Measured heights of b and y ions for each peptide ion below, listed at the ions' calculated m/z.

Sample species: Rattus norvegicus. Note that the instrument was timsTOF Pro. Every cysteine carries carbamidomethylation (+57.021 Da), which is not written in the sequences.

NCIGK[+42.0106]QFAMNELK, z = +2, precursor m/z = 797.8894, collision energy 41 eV
275.081	692	b(2)
388.165	930	b(3)
389.239	781	y(3)
445.186	257	b(4)
503.282	623	y(4)
615.292	930	b(5)
634.323	841	y(5)
705.360	969	y(6)
743.350	228	b(6)
852.428	999	y(7)
890.419	99	b(7)
961.456	415	b(8)
980.487	950	y(8)
1150.593	613	y(9)
1207.614	692	y(10)
1320.698	89	y(11)
1480.729	89	y(12)

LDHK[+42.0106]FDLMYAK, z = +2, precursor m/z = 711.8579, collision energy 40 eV
218.150	477	y(2)
229.118	380	b(2)
366.177	716	b(3)
381.213	389	y(3)
512.254	756	y(4)
536.283	866	b(4)
625.338	376	y(5)
683.351	455	b(5)
740.365	654	y(6)
798.378	999	b(6)
887.433	902	y(7)
911.462	866	b(7)
1042.503	455	b(8)
1057.539	535	y(8)
1194.598	137	y(9)
1205.566	310	b(9)
1276.603	128	b(10)

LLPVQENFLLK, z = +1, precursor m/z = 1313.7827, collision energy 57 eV
520.349	779	y(4)
634.392	519	y(5)
763.435	830	y(6)
794.441	765	b(7)
941.509	532	b(8)
1054.593	130	b(9)
1087.615	597	y(9)
1167.677	999	b(10)

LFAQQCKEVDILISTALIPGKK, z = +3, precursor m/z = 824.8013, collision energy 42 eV
332.197	265	b(3)
414.271	344	y(8)++
429.282	333	y(4)
457.787	350	y(9)++
460.255	279	b(4)
503.245	302	b(8)++
514.329	168	y(10)++
542.366	145	y(5)
588.314	199	b(5)
610.292	256	b(10)++
655.450	268	y(6)
666.834	999	b(11)++
723.377	407	b(12)++
726.487	185	y(7)
748.345	51	b(6)
779.919	239	b(13)++
827.535	336	y(8)
914.567	28	y(9)
966.019	171	b(17)++
1022.561	290	b(18)++
1027.651	379	y(10)
1104.551	102	b(9)
1140.735	26	y(11)
1219.578	157	b(10)
1332.662	225	b(11)
1368.846	31	y(13)

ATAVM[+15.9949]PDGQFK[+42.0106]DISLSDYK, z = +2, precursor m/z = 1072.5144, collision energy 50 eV
310.176	443	y(2)
343.198	885	b(4)
425.203	693	y(3)
490.233	590	b(5)
512.235	999	y(4)
587.286	568	b(6)
625.319	749	y(5)
702.313	568	b(7)
712.351	250	y(6)
825.435	795	y(7)
887.393	443	b(9)
940.462	704	y(8)
1034.461	102	b(10)
1110.568	829	y(9)
1257.636	693	y(10)
1319.594	318	b(12)
1432.678	216	b(13)
1442.716	511	y(12)
1557.743	624	y(13)
1654.796	284	y(14)

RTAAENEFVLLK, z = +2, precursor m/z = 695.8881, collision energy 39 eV
260.197	666	y(2)
373.281	999	y(3)
472.349	907	y(4)
529.273	769	b(5)
643.316	838	b(6)
772.358	126	b(7)
862.503	459	y(7)
919.427	758	b(8)
1018.495	310	b(9)
1131.579	402	b(10)

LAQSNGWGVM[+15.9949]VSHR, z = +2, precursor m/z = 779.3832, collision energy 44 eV
312.178	480	y(2)
313.187	401	b(3)
399.210	433	y(3)
400.219	999	b(4)
498.278	700	y(4)
645.314	362	y(5)
744.382	787	y(6)
801.404	519	y(7)
987.483	472	y(8)
1044.504	433	y(9)
1159.556	244	b(11)
1246.589	205	b(12)

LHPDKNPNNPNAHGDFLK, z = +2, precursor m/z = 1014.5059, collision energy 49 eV
251.150	999	b(2)
407.265	71	y(3)
463.230	409	b(4)
579.314	621	y(5)
591.325	716	b(5)
705.368	346	b(6)
716.373	677	y(6)
787.410	401	y(7)
1112.548	205	y(10)
1226.591	338	y(11)
1241.602	354	b(11)
1312.639	401	b(12)
1323.644	401	y(12)

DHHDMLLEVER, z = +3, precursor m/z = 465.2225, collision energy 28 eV
390.152	639	b(3)
505.179	999	b(4)
532.273	783	y(4)
636.219	196	b(5)
645.357	793	y(5)
749.304	484	b(6)

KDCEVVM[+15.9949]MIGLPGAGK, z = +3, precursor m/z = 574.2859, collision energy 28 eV
422.241	999	y(9)++
429.246	961	y(5)
439.691	557	b(7)++
505.211	898	b(8)++
542.330	670	y(6)
599.351	961	y(7)
632.271	999	b(5)
712.435	177	y(8)
731.339	936	b(6)
843.476	797	y(9)
878.375	480	b(7)
1009.415	480	b(8)